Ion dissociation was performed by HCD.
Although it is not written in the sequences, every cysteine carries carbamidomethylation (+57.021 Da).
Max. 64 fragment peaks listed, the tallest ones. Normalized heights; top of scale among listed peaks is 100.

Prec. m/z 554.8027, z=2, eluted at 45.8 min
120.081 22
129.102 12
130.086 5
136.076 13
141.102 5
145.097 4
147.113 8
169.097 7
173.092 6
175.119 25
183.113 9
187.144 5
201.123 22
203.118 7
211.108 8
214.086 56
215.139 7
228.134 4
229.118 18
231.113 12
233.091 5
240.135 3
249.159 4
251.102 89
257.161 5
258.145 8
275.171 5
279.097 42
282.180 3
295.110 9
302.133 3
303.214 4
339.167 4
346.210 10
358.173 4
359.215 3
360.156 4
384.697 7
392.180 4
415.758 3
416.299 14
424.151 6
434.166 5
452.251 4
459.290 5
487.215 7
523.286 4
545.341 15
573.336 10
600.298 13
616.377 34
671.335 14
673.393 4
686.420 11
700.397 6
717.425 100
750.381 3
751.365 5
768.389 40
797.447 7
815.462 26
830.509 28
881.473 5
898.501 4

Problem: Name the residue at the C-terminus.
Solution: Residue: arginine (R).

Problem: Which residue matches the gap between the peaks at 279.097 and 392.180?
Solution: Gap: 113.083 | Match: leucine or isoleucine (L/I) | Residue mass: 113.084

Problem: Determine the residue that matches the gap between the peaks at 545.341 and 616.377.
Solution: Spacing 71.036 -> alanine (A), residue mass 71.037.

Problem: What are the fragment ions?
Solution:
175.119: y1
303.214: y2
416.299: y3
545.341: y4
616.377: y5
717.425: y6
359.215: y6++
830.509: y7
415.758: y7++
279.097: b2
392.180: b3
700.397: y6-NH3
251.102: a2
145.097: internal TA-CO
173.092: internal TA
187.144: internal IT-CO
215.139: internal IT
302.133: internal TAE
136.076: immonium Y

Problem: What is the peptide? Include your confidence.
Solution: DYITAEIKR (prob. 0.99)